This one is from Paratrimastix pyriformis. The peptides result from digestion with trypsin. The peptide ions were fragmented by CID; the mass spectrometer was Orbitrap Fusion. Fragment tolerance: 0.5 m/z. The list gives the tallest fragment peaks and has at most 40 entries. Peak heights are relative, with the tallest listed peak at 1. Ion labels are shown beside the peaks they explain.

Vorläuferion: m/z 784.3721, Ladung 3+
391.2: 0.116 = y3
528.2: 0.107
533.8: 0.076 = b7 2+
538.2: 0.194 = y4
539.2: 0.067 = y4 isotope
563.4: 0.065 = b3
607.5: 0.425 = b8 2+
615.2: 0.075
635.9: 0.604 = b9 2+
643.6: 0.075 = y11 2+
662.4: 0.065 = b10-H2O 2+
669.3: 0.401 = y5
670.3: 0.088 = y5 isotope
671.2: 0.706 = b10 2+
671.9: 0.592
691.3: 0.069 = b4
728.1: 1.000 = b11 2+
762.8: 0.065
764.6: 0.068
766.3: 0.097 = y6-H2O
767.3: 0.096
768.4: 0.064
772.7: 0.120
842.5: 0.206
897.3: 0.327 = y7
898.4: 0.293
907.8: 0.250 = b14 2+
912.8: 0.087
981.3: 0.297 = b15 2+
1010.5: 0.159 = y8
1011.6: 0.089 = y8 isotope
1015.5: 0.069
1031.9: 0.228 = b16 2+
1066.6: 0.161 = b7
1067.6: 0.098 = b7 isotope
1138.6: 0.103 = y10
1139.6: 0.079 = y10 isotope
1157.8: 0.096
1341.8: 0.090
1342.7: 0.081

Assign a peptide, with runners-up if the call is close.
[TMT6plex]-AFDQC[Carbamidomethyl]SQFGAILDMFTDR (prob. 0.99)

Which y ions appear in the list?
y3, y4, y5, y7, y8, y10 and y11.